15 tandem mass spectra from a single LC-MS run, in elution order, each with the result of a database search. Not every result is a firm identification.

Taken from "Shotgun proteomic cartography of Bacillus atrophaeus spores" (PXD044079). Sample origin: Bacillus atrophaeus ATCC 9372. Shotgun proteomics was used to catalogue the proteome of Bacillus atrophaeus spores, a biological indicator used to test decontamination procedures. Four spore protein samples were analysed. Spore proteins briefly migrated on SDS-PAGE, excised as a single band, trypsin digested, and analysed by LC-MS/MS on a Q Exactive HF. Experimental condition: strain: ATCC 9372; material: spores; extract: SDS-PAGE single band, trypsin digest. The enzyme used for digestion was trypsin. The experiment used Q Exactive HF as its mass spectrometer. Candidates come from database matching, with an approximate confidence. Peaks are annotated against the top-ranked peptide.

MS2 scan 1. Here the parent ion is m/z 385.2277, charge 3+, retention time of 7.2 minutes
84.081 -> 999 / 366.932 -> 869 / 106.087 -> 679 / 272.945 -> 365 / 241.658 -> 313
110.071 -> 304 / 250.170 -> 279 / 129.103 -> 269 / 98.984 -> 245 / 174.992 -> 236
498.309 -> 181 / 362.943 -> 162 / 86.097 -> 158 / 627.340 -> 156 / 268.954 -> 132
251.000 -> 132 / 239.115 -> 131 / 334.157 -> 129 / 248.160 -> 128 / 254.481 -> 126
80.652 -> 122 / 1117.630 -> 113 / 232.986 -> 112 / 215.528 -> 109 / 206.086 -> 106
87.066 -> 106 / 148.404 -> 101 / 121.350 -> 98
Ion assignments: y2 at 248.160 | y4 at 498.309 | y5 at 627.340 | b2(2+) at 129.103 | imm. K-NH3 at 84.081 | imm. L/I at 86.097 | imm. H at 110.071
Candidate sequences:
- KKGNVEIHTK	highly likely

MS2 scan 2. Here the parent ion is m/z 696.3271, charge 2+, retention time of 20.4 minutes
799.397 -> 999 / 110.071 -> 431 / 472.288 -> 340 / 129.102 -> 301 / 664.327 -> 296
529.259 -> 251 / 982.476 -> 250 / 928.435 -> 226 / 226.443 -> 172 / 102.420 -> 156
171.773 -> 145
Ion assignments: y4 at 472.288 | y7 at 799.397 | y8 at 928.435 | b5-CH4SO at 529.259 | precursor-CH4SO(2+) at 664.327
Candidate sequences:
- M(ox)STKEPDDTPVR	highly likely

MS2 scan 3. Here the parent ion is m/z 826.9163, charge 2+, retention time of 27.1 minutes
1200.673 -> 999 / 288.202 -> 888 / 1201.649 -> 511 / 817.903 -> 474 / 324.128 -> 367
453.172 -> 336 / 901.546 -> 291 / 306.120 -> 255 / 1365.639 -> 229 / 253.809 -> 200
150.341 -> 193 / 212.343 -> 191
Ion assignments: y2 at 288.202 | y7 at 901.546 | y10 at 1200.673 | b3 at 324.128 | b4 at 453.172 | b12 at 1365.639 | b3-H2O at 306.120 | precursor-H2O(2+) at 817.903
Candidate sequences:
- EGHEPSDKLKEDIR	highly likely

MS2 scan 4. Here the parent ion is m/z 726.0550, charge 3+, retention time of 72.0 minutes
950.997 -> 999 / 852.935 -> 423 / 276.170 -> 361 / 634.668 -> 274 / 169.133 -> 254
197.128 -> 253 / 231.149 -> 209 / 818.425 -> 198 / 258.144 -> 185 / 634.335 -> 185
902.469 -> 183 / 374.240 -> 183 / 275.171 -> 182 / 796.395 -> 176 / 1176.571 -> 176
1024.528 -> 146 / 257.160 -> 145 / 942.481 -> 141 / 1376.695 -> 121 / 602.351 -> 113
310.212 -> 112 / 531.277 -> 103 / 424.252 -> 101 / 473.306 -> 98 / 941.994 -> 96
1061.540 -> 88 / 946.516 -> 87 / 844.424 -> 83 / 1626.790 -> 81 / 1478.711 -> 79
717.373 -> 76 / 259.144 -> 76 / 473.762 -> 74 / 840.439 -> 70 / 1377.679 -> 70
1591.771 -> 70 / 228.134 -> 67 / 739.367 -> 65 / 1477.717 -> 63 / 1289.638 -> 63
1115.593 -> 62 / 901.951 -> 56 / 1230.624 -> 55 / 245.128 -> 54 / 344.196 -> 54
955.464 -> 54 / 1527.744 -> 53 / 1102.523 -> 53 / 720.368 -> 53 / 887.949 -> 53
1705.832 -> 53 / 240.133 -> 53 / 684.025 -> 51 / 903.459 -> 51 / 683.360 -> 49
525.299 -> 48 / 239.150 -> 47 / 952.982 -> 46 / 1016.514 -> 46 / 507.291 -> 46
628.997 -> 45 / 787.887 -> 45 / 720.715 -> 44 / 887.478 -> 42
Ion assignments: y2 at 275.171 | y3 at 374.240 | y4 at 473.306 | y5 at 602.351 | y6 at 717.373 | y7 at 818.425 | y8 at 946.516 | y8(2+) at 473.762 | y9 at 1061.540 | y9(2+) at 531.277 | y10 at 1176.571 | y11 at 1289.638 | y12 at 1376.695 | y13 at 1477.717 | y13(2+) at 739.367 | y14 at 1591.771 | y14(2+) at 796.395 | y15(2+) at 852.935 | y16(2+) at 902.469 | y17(2+) at 950.997 | y17(3+) at 634.335 | y18(2+) at 1024.528 | b2 at 276.170 | b10 at 1115.593 | b11 at 1230.624 | b16(2+) at 901.951 | y2-H2O at 257.160 | y2-NH3 at 258.144 | y14-NH3(2+) at 787.887 | y15-NH3(2+) at 844.424 | y17-H2O(2+) at 941.994 | b2-NH3 at 259.144 | b4-NH3(2+) at 228.134 | b17-H2O(2+) at 942.481 | precursor-NH3(3+) at 720.368 | internal PV-CO at 169.133 | internal PV at 197.128 | internal FP at 245.128 | internal PVL at 310.212 | internal FPV at 344.196 | internal PVLN at 424.252 | internal PVLNT at 525.299 | y17(3+) iso1 at 634.668 | y13 iso1 at 1478.711
Candidate sequences:
- KFPVLNTSIDDKTDEVVQK	almost certain

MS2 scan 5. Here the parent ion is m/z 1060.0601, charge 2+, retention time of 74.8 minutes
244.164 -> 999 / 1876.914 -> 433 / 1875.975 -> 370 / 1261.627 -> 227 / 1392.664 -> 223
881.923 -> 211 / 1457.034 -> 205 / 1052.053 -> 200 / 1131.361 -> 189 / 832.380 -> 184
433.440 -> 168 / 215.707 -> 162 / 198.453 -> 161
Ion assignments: y2 at 244.164 | y11 at 1261.627 | y12 at 1392.664 | b14(2+) at 832.380 | b15(2+) at 881.923 | b16 at 1875.975
Candidate sequences:
- LKDIEKMQENGTFEVLPK	about even

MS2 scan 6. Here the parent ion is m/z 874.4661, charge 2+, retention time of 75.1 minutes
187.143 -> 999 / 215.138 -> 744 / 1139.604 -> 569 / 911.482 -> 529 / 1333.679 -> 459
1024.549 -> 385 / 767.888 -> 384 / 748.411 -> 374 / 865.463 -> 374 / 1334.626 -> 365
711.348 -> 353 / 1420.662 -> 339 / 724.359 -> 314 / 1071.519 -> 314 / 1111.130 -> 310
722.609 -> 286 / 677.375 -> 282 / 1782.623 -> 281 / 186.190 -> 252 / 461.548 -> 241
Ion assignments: y7 at 677.375 | y8 at 748.411 | y9 at 911.482 | y10 at 1024.549 | y11 at 1139.604 | y13 at 1333.679 | b2 at 215.138 | b7 at 724.359 | a2 at 187.143 | precursor-H2O(2+) at 865.463
Candidate sequences:
- TILSGHDLYATGTTGLK	highly likely

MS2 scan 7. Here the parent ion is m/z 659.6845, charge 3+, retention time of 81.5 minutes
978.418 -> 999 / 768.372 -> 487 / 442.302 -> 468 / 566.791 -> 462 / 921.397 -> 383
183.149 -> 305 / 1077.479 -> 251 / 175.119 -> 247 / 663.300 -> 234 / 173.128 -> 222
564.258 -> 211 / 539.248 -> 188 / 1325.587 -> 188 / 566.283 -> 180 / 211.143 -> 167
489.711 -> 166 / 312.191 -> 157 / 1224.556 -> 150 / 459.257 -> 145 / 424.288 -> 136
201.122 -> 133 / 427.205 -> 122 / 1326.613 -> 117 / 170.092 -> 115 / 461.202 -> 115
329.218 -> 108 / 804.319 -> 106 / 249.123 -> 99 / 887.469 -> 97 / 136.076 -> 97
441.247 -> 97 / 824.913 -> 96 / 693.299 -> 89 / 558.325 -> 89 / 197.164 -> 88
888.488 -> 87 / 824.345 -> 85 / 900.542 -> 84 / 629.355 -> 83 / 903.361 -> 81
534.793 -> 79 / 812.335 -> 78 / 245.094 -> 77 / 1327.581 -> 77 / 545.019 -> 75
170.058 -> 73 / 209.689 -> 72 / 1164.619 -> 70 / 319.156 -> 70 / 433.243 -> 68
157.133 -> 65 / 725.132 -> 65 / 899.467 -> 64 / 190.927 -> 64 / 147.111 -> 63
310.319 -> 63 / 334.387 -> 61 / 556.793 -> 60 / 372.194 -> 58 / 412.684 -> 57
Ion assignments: y1 at 175.119 | y3 at 427.205 | y4 at 564.258 | y5 at 693.299 | y6 at 824.345 | y7 at 921.397 | y7(2+) at 461.202 | y8 at 978.418 | y8(2+) at 489.711 | y9 at 1077.479 | y9(2+) at 539.248 | y10 at 1224.556 | y11 at 1325.587 | y11(2+) at 663.300 | y13(2+) at 768.372 | y14(2+) at 824.913 | b2 at 201.122 | b3 at 329.218 | b4 at 442.302 | b8 at 900.542 | b3-NH3 at 312.191 | b4-H2O at 424.288 | a2 at 173.128 | internal LP-CO at 183.149 | internal LP at 211.143 | internal TF at 249.123 | internal PITF at 459.257 | internal PITFV at 558.325
Candidate sequences:
- SLKLPITFVGPMEHHDR	almost certain

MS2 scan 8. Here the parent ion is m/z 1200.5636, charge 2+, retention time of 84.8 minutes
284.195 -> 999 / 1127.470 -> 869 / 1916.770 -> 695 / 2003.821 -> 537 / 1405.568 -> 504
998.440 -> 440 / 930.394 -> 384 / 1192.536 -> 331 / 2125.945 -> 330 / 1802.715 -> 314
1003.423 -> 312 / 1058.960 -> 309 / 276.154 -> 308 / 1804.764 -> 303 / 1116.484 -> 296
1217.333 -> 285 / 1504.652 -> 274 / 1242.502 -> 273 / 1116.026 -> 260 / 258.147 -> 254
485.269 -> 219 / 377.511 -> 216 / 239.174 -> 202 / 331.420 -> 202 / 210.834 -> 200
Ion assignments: y2 at 276.154 | y8 at 998.440 | y9 at 1127.470 | y10 at 1242.502 | y11 at 1405.568 | y12 at 1504.652 | y16(2+) at 930.394 | y17 at 1916.770 | y18 at 2003.821 | y19(2+) at 1058.960 | b3 at 284.195 | y2-H2O at 258.147
Candidate sequences:
- GIILSGGPNSVYDEGSFRC(cam)DEK	highly likely

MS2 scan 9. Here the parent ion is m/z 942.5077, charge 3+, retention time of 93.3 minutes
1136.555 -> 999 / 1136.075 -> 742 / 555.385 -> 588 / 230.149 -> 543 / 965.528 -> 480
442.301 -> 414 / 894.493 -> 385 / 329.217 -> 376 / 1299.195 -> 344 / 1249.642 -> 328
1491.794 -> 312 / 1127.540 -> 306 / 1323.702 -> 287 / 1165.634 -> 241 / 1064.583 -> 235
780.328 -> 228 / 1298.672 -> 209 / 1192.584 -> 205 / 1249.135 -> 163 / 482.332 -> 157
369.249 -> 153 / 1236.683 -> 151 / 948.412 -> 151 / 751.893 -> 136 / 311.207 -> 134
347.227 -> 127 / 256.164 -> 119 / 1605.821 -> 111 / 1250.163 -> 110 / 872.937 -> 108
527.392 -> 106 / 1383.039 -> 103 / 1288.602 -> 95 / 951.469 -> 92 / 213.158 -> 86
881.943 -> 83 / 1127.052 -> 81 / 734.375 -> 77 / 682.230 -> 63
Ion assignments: y3 at 347.227 | y8 at 894.493 | y9 at 965.528 | y10 at 1064.583 | y11 at 1165.634 | y12 at 1236.683 | y13 at 1323.702 | y15 at 1491.794 | y16 at 1605.821 | y23(2+) at 1136.075 | y24(2+) at 1192.584 | y25(2+) at 1249.135 | y26(2+) at 1298.672 | b2 at 230.149 | b3 at 329.217 | b4 at 442.301 | b5 at 555.385 | b15(2+) at 751.893 | y23-H2O(2+) at 1127.052 | y23-NH3(2+) at 1127.540 | b3-H2O at 311.207 | b18-NH3(2+) at 872.937 | a5 at 527.392 | internal VI at 213.158 | y25(2+) iso1 at 1249.642
Candidate sequences:
- TKVIIPDSAHGTNPASATVAGFETITVK	highly likely

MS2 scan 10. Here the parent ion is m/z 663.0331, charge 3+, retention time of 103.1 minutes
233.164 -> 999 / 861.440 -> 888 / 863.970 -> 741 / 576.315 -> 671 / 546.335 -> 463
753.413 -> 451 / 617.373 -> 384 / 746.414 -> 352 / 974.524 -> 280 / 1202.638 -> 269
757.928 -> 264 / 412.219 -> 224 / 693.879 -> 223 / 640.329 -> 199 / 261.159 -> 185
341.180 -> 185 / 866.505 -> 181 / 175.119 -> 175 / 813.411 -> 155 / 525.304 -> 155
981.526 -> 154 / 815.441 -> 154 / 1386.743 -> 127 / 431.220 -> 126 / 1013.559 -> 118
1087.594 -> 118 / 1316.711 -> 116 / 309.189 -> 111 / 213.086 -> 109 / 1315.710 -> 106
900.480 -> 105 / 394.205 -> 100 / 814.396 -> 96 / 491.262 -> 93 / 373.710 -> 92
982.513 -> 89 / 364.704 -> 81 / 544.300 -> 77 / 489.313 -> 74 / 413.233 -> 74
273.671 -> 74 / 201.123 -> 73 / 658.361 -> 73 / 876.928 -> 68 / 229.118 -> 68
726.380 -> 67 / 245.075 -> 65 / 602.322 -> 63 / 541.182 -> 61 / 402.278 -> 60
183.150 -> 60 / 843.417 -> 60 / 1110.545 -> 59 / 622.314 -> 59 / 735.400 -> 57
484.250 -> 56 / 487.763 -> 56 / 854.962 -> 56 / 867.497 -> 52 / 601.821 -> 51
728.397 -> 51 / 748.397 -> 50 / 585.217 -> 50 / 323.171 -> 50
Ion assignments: y1 at 175.119 | y3 at 402.278 | y4 at 489.313 | y5 at 546.335 | y5(2+) at 273.671 | y6 at 617.373 | y6(2+) at 309.189 | y7 at 746.414 | y7(2+) at 373.710 | y8 at 861.440 | y8(2+) at 431.220 | y9 at 974.524 | y9(2+) at 487.763 | y10 at 1087.594 | y10(2+) at 544.300 | y11 at 1202.638 | y11(2+) at 601.821 | y12 at 1315.710 | y12(2+) at 658.361 | y13 at 1386.743 | y13(2+) at 693.879 | y14(2+) at 757.928 | y15(2+) at 815.441 | y16(2+) at 863.970 | y16(3+) at 576.315 | b2 at 261.159 | b8 at 900.480 | b9 at 1013.559 | y7-H2O at 728.397 | y7-H2O(2+) at 364.704 | y16-H2O(2+) at 854.962 | a2 at 233.164 | internal ID-CO at 201.123 | internal PD at 213.086 | internal ID at 229.118 | internal DE at 245.075 | internal PDK at 341.180 | internal PDKA at 412.219 | internal PDKAI at 525.304 | internal PDKAID at 640.329 | y11(2+) iso1 at 602.322 | y12 iso1 at 1316.711
Candidate sequences:
- FLPDKAIDLIDEAGSKVR	almost certain

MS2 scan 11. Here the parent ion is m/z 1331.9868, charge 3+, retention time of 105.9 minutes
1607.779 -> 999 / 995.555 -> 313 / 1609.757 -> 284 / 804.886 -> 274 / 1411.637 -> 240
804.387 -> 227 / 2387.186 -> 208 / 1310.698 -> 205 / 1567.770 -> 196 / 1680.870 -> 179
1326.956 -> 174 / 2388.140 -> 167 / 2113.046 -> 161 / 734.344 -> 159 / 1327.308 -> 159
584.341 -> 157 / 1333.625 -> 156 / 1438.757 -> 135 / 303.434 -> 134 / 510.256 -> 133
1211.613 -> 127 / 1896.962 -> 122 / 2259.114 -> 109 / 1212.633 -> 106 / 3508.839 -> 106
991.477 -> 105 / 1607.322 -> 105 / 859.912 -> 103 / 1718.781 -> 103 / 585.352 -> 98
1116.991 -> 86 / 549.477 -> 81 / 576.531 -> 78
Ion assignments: y4 at 510.256 | y6 at 734.344 | y9 at 991.477 | y12 at 1411.637 | y14 at 1607.779 | y14(2+) at 804.387 | b5 at 584.341 | b9 at 995.555 | b11 at 1211.613 | b12 at 1310.698 | b13 at 1438.757 | b14 at 1567.770 | b15 at 1680.870 | b17 at 1896.962 | b20 at 2259.114 | b21 at 2387.186 | y15-NH3 at 1718.781 | y15-NH3(2+) at 859.912 | y23-H2O(2+) at 1333.625 | y14(2+) iso1 at 804.886
Candidate sequences:
- SLLRNPNTVSEVQELSESQFQPVYEQSGLSHAYEK	highly likely

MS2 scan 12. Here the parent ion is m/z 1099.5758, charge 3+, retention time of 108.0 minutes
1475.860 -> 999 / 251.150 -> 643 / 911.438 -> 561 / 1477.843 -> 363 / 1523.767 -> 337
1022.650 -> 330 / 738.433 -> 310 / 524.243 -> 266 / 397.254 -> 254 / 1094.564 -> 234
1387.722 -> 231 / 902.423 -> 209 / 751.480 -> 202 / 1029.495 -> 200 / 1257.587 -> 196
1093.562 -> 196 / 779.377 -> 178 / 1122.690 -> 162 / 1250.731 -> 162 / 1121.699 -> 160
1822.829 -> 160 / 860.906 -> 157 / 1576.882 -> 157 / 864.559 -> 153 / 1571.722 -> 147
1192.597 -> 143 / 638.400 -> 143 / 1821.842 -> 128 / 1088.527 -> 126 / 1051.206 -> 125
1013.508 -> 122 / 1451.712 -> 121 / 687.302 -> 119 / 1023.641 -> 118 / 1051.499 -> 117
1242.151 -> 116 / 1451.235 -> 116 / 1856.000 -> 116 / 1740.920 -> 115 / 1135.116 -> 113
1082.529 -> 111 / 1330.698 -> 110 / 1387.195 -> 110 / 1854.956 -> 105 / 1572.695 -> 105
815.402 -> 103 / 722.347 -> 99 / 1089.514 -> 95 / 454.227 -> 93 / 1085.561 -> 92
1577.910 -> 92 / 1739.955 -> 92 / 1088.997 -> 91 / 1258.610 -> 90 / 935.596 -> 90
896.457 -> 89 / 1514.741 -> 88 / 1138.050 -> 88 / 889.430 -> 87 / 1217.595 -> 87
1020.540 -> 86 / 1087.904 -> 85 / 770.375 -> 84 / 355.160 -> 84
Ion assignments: y3 at 397.254 | y5 at 638.400 | y6 at 751.480 | y7 at 864.559 | y8 at 935.596 | y9 at 1022.650 | y10 at 1121.699 | y11 at 1250.731 | y13 at 1475.860 | y13(2+) at 738.433 | y14 at 1576.882 | y15 at 1739.955 | y18(2+) at 1020.540 | y27(2+) at 1523.767 | b2 at 251.150 | b5 at 524.243 | b6 at 687.302 | b7 at 815.402 | b9 at 1029.495 | b11 at 1257.587 | b14(2+) at 779.377 | b15(2+) at 860.906 | b16 at 1821.842 | b16(2+) at 911.438 | b19(2+) at 1088.527 | b20(2+) at 1138.050 | b8-H2O at 896.457 | b14-H2O(2+) at 770.375 | b16-H2O(2+) at 902.423 | precursor-H2O(3+) at 1093.562 | internal PQE at 355.160 | internal PQEV at 454.227
Candidate sequences:
- HIGTDYKVDVEGKDYTPQEVSAIILQHLK	almost certain

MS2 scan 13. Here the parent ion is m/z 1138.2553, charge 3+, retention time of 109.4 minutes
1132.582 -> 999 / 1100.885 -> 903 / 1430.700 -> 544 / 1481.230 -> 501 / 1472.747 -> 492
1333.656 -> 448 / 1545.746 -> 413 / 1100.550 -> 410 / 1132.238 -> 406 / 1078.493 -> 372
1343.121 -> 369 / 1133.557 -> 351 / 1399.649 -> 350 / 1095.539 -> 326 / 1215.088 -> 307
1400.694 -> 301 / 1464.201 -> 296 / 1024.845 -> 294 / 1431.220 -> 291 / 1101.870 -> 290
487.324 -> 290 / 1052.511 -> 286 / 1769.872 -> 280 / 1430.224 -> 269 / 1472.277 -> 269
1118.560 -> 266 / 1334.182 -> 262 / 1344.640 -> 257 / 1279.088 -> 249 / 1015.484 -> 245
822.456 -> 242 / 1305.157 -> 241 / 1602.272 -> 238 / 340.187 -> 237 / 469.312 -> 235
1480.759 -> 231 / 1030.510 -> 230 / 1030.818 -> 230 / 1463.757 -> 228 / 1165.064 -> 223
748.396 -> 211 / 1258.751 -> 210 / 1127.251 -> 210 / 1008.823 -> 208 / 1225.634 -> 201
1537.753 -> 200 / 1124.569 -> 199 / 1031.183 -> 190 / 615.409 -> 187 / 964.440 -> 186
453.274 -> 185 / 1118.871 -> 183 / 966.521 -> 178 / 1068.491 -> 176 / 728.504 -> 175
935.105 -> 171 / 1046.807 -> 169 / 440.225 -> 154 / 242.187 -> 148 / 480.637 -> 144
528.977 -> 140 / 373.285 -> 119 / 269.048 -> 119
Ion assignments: y3 at 373.285 | y4 at 487.324 | y5 at 615.409 | y6 at 728.504 | y14(2+) at 822.456 | y25(2+) at 1430.224 | y26(2+) at 1480.759 | y27(3+) at 1030.510 | b4 at 453.274 | b7 at 748.396 | b16 at 1769.872 | b19(2+) at 1078.493 | b24(2+) at 1343.121 | b25(2+) at 1399.649 | y2-H2O at 242.187 | y4-H2O at 469.312 | b14-H2O at 1537.753 | precursor-H2O(3+) at 1132.238 | precursor-NH3(3+) at 1132.582 | internal PIE at 340.187
Candidate sequences:
- LPIETGHSESVYIEVDRDDATVEEIKNLLK	highly likely

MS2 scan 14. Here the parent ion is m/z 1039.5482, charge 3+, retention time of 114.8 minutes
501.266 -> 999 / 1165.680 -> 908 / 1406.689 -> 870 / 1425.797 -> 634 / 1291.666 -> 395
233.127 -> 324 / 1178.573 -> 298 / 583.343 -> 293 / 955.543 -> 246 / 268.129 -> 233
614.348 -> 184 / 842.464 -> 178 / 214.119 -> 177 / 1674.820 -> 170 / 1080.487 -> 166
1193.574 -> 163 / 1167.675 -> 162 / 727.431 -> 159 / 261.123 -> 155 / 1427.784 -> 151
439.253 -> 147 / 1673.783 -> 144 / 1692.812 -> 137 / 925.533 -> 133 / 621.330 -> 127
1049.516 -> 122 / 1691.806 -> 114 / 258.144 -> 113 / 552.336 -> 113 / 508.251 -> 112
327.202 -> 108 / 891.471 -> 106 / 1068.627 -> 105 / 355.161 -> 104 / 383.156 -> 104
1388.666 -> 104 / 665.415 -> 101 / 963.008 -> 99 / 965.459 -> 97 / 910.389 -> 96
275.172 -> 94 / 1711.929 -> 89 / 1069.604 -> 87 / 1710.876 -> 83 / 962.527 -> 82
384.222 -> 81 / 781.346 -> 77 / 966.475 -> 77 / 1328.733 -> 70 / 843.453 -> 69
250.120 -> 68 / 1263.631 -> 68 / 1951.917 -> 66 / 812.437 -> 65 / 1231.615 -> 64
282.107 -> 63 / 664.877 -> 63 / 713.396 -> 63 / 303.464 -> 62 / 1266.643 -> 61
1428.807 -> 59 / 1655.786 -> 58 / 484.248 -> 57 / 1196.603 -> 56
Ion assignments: y2 at 275.172 | y4 at 501.266 | y5 at 614.348 | y6 at 727.431 | y7 at 842.464 | y8 at 955.543 | y9 at 1068.627 | y10 at 1165.680 | y10(2+) at 583.343 | y11 at 1328.733 | y11(2+) at 664.877 | y12 at 1425.797 | y12(2+) at 713.396 | b2 at 214.119 | b3 at 327.202 | b4 at 384.222 | b9 at 891.471 | b12 at 1178.573 | b13 at 1291.666 | b14 at 1406.689 | b17 at 1691.806 | b19 at 1951.917 | y2-NH3 at 258.144 | y4-NH3 at 484.248 | b14-H2O at 1388.666 | b17-H2O at 1673.783 | b17-NH3 at 1674.820 | internal PY-CO at 233.127 | internal PY at 261.123 | internal PEQ at 355.161 | internal PIID at 439.253 | internal PIIDL at 552.336 | b17 iso1 at 1692.812
Candidate sequences:
- NVLGLEGAHSAEIDPSTPYPIIDLLPEQK	almost certain

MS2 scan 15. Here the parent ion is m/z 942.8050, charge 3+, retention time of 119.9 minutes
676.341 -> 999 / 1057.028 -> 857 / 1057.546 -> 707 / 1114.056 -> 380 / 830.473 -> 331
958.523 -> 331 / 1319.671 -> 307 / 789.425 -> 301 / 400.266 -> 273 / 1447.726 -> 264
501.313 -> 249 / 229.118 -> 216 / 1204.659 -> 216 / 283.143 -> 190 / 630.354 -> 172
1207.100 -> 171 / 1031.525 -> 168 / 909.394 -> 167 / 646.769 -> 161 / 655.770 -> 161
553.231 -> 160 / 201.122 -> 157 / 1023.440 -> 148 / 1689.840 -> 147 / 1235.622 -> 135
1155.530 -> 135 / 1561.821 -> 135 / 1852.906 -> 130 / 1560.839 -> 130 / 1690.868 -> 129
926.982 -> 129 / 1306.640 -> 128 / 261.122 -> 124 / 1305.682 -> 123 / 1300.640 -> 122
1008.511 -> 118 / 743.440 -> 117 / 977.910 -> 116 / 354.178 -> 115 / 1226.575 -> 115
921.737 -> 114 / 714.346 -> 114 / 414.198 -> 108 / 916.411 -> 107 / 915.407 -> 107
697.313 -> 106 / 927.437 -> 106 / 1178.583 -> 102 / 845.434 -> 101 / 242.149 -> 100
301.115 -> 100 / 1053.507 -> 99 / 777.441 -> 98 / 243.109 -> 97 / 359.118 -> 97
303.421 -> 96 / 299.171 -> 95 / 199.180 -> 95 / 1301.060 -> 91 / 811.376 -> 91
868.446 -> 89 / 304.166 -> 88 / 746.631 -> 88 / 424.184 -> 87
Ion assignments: y3 at 400.266 | y4 at 501.313 | y5 at 630.354 | y6 at 743.440 | y7 at 830.473 | y8 at 958.523 | y10 at 1204.659 | y11 at 1319.671 | y12 at 1447.726 | y13 at 1560.839 | y14(2+) at 845.434 | y15(2+) at 926.982 | y16(2+) at 1008.511 | y17(2+) at 1057.028 | y18(2+) at 1114.056 | y20(2+) at 1207.100 | b2 at 229.118 | b4 at 414.198 | b7 at 714.346 | b7-NH3 at 697.313 | a2 at 201.122 | internal LQ at 242.149 | internal PY at 261.122 | internal DGQ at 301.115 | internal PYY at 424.184 | internal PYYE at 553.231
Candidate sequences:
- LDGQSVNPYYELQDFVQSLETPRK	almost certain